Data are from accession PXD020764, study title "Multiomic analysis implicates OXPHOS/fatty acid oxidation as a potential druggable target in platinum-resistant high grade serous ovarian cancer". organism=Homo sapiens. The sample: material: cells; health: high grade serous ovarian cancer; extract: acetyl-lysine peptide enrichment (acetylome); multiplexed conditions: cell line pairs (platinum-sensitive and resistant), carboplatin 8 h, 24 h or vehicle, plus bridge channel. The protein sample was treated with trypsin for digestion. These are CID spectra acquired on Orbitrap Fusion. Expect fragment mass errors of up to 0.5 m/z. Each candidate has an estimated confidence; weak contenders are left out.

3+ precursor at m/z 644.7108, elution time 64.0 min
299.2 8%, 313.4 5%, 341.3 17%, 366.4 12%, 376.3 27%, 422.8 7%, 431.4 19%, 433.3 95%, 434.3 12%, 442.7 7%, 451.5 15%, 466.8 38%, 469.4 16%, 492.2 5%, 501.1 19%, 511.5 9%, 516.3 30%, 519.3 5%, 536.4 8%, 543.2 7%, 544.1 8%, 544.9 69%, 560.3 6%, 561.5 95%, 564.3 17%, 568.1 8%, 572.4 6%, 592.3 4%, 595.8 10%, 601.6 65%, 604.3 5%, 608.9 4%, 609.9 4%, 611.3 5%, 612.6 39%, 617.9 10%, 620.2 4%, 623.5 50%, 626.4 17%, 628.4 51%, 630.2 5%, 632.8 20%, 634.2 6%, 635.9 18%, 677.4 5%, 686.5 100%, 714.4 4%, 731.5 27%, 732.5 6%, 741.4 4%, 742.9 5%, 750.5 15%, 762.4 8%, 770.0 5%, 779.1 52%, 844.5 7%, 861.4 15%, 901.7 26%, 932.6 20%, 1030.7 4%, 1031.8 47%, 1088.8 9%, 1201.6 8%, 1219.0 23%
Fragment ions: 376.3 = y1 +K[+229.1629] | 433.3 = y2 +G | 561.5 = y3 +Q | 731.5 = y4 +K[+42.0106] | 366.4 = y4²⁺ | 901.7 = y6 +GL | 451.5 = y6²⁺ | 501.1 = y7²⁺ +V | 604.3 = b4 | 762.4 = b6 +SA | 861.4 = b7 +V | 431.4 = b7²⁺ | 932.6 = b8 +A | 466.8 = b8²⁺ | 1031.8 = b9 +V | 516.3 = b9²⁺ | 1088.8 = b10 +G | 544.9 = b10²⁺ | 1201.6 = b11 +L | 601.6 = b11²⁺ | 686.5 = b12²⁺ +K[+42.0106] | 750.5 = b13²⁺ +Q | 779.1 = b14²⁺ +G | 677.4 = b12-H2O²⁺ | 770.0 = b14-H2O²⁺ | 434.3 = y2 13C | 732.5 = y4 13C
Plausible peptides: {"[+229.1629]-DTSASAVAVGLK[+42.0106]QGK[+229.1629]": "almost certain"}
Calculated mass: 1931.1093 Da | Precursor mass error: +0.6 ppm | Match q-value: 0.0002 | Organism: Homo sapiens | Neutral mass: 1931.111 Da